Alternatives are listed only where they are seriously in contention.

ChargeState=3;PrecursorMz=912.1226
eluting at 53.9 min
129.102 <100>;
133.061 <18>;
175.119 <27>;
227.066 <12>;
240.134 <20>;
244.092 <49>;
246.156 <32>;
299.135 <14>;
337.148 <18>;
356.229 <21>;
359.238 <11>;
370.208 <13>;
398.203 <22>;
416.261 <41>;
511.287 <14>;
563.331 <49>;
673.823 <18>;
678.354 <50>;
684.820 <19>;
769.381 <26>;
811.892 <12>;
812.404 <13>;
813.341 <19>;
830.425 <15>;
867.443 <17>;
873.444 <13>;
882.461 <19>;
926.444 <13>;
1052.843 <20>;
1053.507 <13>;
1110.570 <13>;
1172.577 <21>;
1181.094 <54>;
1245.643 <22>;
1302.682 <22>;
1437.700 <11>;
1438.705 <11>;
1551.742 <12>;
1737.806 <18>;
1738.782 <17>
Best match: DQKPSNVLLDANC(cam)TVKLC(cam)DFGLAR, 90%
Modified residues: carbamidomethylation on C13 and carbamidomethylation on C18; Intensity explained: 41%; Bond coverage: 10 of 23; Source protein: Mitogen-activated protein kinase 15 (MAPK15, Q8TD08); Residues: 137-160; Protein's organism: Homo sapiens; Residues whose order the peaks leave open: D1-Q2, K3-V7, L9-D10, A11-C18
Assigned peaks: y6 = 678.354, y5 = 563.331, b2 = 244.092, y4 = 416.261, y2 = 246.156, y1 = 175.119, b7 = 769.381, internal PSNV = 398.203, b8 = 882.461, internal PSN = 299.135, internal PSNVL = 511.287, b10 = 1110.570, b2-NH3 = 227.066, y3 = 359.238

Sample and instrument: The specimen is from Homo sapiens. The proteins had been digested by trypsin. The fragments were produced by HCD.